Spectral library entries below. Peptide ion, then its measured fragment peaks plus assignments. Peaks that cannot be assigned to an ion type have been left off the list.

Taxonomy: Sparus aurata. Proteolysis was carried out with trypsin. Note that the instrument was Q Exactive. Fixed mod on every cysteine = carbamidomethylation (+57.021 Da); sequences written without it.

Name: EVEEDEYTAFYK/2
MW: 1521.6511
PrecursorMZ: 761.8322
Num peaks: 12
136.076 159 Y immonium
147.113 361 y1
201.123 999 a2
211.107 476 b2-18
229.118 372 b2
310.176 453 y2
336.157 182 int(YTA)
457.243 436 y3
528.282 329 y4
629.327 273 y5
792.388 328 y6
1294.534 287 y10
Reliability: 99%